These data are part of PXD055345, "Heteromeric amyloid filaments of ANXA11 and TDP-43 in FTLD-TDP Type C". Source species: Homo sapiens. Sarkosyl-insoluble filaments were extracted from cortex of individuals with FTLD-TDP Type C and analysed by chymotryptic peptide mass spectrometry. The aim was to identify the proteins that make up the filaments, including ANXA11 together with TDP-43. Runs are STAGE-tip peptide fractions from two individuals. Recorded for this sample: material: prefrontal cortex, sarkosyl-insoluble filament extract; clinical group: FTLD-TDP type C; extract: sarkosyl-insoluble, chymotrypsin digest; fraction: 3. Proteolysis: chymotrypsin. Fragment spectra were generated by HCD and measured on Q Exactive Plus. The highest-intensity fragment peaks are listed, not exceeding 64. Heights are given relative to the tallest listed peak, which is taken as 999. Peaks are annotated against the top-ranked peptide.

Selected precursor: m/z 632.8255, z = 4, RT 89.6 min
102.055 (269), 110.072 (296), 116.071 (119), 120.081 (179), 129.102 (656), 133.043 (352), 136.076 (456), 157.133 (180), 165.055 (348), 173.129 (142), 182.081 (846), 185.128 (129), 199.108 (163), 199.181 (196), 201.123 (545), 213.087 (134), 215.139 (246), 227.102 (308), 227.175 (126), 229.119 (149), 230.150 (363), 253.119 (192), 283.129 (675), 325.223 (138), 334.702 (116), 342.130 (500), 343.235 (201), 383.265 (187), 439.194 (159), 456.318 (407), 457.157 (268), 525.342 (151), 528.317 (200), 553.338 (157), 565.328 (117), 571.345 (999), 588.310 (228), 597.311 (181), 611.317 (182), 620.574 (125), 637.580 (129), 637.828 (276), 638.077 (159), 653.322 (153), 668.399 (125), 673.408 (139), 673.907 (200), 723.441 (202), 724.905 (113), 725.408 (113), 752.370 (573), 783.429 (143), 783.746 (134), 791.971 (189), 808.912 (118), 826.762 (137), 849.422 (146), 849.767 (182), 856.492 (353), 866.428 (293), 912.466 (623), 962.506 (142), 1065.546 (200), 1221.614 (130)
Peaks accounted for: 102.06 Imm-E, 110.07 Imm-H, 136.08 Imm-Y, 173.13 internal-IS-28, 182.08 y1, 199.11 internal-PE-28, 199.18 internal-LL-28, 201.12 internal-IS, 213.09 internal-DP, 215.14 internal-IT, 227.10 internal-PE, 227.18 internal-LL, 229.12 internal-LD, 230.15 b2, 283.13 y2, 325.22 b3-18, 334.70 b6^2, 342.13 internal-DPE, 343.24 b3, 439.19 internal-SVDH, 456.32 b4, 457.16 internal-DPED, 553.34 b5-18, 571.35 b5, 653.32 y17^3, 668.40 b6, 752.37 y13^2, 808.91 y14^2, 866.43 y15^2, 912.47 b8, 1065.55 y9
Best candidate: TKLLDPEDISVDHPDEKSIITY
Match probability: 0.99
Other possibilities: none close
Modifications: none; Formula: C112H178N26O40; Calculated monoisotopic mass: 2527.2694 Da; Intensity explained: 61%; Backbone bonds with an ion: 11 of 21; Residues the ladder does not order: T1-K2, S10-H13, P14-I20